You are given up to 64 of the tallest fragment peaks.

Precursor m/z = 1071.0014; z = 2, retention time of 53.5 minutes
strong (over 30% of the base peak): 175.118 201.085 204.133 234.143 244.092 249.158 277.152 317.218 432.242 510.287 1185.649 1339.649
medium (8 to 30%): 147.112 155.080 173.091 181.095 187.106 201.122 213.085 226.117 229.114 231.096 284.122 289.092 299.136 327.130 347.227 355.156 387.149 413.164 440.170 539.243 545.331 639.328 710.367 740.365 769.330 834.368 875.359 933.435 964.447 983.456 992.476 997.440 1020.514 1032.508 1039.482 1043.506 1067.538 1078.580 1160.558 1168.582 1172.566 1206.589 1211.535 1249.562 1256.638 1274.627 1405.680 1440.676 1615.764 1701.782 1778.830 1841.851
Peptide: IYYSSSTGNTEQ(deam)VAEYISK
Match probability: 75%
Other possibilities: IYYSSSTGN(deam)TEQVAEYISK - 20%
Protein: Flavodoxin-like domain-containing protein (PTTT1_LOCUS35102, A0A8J9X989); Location: 41-59
Matched peaks for the leading candidate: 147.11 (y1) | 234.14 (y2) | 249.16 (a2) | 277.15 (b2) | 347.23 (y3) | 510.29 (y4) | 639.33 (y5) | 710.37 (y6) | 1168.58 (y10) | 1440.68 (y13) | 1701.78 (y16)

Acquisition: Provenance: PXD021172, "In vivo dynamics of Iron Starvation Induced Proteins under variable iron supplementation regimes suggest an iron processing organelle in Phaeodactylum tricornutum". The sample is from Phaeodactylum tricornutum. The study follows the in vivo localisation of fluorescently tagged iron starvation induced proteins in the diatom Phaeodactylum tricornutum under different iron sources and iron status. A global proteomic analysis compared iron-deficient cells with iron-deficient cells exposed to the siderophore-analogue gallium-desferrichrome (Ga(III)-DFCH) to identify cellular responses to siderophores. Sample details: material: cells. Digestion was done with trypsin. Run on Q Exactive Plus.